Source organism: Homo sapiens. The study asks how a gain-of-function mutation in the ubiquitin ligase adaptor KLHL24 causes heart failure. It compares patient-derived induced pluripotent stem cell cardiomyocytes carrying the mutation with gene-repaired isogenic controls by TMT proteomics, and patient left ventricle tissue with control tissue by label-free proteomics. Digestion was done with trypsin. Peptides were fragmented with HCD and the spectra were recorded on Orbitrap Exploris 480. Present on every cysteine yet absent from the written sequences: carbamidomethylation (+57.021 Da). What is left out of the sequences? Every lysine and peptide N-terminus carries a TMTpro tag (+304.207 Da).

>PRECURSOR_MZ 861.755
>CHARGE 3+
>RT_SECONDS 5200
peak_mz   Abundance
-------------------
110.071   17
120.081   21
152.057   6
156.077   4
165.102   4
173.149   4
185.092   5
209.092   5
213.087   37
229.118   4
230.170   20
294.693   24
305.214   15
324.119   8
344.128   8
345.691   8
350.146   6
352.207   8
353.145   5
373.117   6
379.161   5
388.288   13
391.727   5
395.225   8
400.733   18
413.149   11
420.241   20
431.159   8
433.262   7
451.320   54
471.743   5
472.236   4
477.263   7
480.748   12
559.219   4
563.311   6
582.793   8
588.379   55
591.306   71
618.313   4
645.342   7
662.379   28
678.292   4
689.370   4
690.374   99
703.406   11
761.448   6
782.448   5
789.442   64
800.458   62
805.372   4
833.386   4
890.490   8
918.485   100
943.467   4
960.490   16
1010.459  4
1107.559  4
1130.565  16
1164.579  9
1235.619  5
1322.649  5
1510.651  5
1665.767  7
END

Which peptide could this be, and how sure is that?
DGNVVEPDMSAGFCPDHK
Probability: 99%
Lower-ranked matches: none close

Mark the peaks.
918.485 b6 | 690.374 b4 | 591.306 b3 | 789.442 b5 | 800.458 y4 | 588.379 y2 | 451.320 y1 | 213.087 int. PD | 662.379 a4 | 294.693 y2²⁺ | 120.081 F immonium | 420.241 b1 | 400.733 y4²⁺ | 110.071 H immonium | 1130.565 b8 | 960.490 y5 | 305.214 tag ion | 480.748 y5²⁺ | 703.406 y3 | 1164.579 y7 | 431.159 int. PDMS | 890.490 a6 | 344.128 int. PDM | 352.207 y3²⁺ | 582.793 y7²⁺ | 1665.767 y12 | 477.263 b2 | 350.146 int. PDH | 373.117 int. CPD | 761.448 a5 | 563.311 a3 | 185.092 int. PD-CO | 1235.619 y8 | 391.727 y4-H2O²⁺ | 471.743 y5-H2O²⁺ | 782.448 y4-H2O | 1322.649 y9 | 472.236 y5-NH3²⁺ | 1107.559 y6 | 229.118 int. VE | 943.467 y5-NH3 | 618.313 y8²⁺ | 833.386 y12²⁺ | 559.219 int. PDMSAG

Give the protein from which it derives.
Ryanodine receptor 2 (RYR2, Q92736), residues 2448 to 2465.